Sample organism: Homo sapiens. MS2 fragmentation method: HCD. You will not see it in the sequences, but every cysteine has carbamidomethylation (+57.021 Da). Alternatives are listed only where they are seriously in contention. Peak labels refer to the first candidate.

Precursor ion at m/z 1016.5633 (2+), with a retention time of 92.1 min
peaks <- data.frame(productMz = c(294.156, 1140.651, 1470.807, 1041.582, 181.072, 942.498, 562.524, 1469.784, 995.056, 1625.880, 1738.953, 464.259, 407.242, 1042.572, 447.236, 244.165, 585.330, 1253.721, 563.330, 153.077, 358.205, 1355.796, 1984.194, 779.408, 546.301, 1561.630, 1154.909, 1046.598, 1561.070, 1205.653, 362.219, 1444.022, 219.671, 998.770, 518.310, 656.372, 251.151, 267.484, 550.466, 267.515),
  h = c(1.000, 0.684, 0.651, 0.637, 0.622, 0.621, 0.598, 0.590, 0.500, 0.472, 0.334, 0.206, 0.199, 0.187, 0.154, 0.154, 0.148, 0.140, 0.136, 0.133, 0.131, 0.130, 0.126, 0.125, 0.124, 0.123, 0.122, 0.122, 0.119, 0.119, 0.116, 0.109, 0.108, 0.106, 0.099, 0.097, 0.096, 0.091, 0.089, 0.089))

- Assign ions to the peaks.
  244.165 y2
358.205 y3
585.330 y6
656.372 y7
942.498 y10
1041.582 y11
1140.651 y12
1253.721 y13
1469.784 y15
1625.880 y17
1738.953 y18
181.072 b1
294.156 b2
407.242 b3
464.259 b4
563.330 b5
779.408 b7
153.077 a1

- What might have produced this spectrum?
  (+43.01)-HLLGVDTLVVTNAAGGLNPK
Est. probability: 99%